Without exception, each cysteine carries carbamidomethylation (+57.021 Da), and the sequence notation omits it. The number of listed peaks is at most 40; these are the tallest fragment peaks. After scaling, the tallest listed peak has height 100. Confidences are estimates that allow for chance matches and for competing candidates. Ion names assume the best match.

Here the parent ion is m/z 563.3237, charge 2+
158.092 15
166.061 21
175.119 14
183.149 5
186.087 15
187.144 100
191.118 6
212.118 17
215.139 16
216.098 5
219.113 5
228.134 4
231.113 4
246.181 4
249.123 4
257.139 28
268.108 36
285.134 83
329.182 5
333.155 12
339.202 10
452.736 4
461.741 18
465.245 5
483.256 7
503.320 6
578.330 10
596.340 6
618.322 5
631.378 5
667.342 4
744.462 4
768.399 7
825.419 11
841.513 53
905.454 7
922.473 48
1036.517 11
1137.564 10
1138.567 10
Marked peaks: 246.18 is y2 +VK, 503.32 is y5 +GSI, 631.38 is y6 +Q, 744.46 is y7 +L, 841.51 is y8 +P, 285.13 is b2 +FH, 257.14 is a2, 339.20 is internal-PLQ, 483.26 is internal-PLQGS, 596.34 is internal-PLQGSI
Proposed peptide: FHPLQGSIVK (very high)
PTMs: none; Theoretical neutral mass: 1124.6342 Da; Matched intensity: 32%; Cleavages seen: 5 of 9; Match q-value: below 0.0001; Protein match: BNR/Asp-box repeat domain protein (SPO2210, Q5LRB9); Protein positions: 12-21; Protein's organism: Ruegeria pomeroyi
Probable co-eluting peptide: TLNAFTNPGTNSYKR, 3+, precursor 561.95. Ions: 175.12 is y1, 215.14 is b2, 329.18 is b3, 768.40 is y6, 825.42 is y7, 922.47 is y8, 1036.52 is y9, 1137.56 is y10

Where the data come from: Species in the dataset: Alteromonas macleodii and Ruegeria pomeroyi DSS-3. Sample conditions: strain: DSS-3; material: cells; medium: glucose + acetate. The proteins had been digested by trypsin. Instrument for these spectra: Orbitrap Fusion.